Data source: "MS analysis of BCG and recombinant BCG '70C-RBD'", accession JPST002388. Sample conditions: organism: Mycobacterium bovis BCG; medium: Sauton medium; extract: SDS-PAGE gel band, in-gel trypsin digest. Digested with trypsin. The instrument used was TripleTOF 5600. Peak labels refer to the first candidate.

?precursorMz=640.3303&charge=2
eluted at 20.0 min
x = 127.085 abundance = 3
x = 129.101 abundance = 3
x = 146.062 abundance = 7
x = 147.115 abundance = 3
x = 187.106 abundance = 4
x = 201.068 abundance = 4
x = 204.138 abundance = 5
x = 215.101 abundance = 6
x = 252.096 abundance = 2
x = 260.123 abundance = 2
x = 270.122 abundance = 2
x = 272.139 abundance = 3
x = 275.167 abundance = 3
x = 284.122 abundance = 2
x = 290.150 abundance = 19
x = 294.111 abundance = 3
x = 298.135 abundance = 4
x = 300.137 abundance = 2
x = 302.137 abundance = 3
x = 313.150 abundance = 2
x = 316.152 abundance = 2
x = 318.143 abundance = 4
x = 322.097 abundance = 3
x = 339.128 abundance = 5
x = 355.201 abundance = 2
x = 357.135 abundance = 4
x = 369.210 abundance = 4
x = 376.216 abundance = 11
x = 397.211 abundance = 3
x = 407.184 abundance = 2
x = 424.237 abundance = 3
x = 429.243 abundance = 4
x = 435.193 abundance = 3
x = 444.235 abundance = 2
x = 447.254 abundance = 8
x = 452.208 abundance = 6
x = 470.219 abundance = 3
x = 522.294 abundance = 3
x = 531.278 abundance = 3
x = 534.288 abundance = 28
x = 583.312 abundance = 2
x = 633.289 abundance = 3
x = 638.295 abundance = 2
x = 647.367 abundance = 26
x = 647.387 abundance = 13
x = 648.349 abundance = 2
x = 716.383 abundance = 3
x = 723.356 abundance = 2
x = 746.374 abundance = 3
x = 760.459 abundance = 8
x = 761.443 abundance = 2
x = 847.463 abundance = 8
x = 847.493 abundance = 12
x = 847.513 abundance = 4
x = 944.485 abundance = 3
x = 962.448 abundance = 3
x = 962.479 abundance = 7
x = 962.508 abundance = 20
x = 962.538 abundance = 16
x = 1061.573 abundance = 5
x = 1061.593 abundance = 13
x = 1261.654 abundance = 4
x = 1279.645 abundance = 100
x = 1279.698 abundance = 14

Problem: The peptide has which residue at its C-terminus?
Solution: K, that is, lysine.

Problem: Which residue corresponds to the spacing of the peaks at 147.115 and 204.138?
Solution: The spacing of 57.023 matches glycine (G), whose residue mass is 57.021.

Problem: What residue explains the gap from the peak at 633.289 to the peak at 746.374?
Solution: A difference of 113.085 is observed; it matches leucine or isoleucine (L/I), residue mass 113.084.

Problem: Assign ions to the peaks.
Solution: y(1)-H2O at 129.10, y(1) at 147.12, y(2)-NH3 at 187.11, y(2) at 204.14, internal VD at 215.10, internal SAT at 260.12, y(3) at 275.17, internal VDS-H2O at 284.12, a(2) at 290.15, internal DSL-H2O at 298.14, b(2)-H2O at 300.14, internal VDS at 302.14, internal DSL at 316.15, b(2) at 318.14, y(4) at 376.22, y(9)^2 at 424.24, y(5)-H2O at 429.24, y(5) at 447.25, y(11)-H2O^2 at 522.29, y(11)^2 at 531.28, y(6) at 534.29, b(5) at 633.29, y(7) at 647.37, b(6) at 746.37, y(8) at 760.46, y(9) at 847.49, y(10)-H2O at 944.49, y(10) at 962.51, y(11) at 1061.59, precursor at 1279.65

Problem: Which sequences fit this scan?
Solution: W[Dioxidation]VDSLLSATAGK
Assignment confidence: highly likely
Runners-up: n/a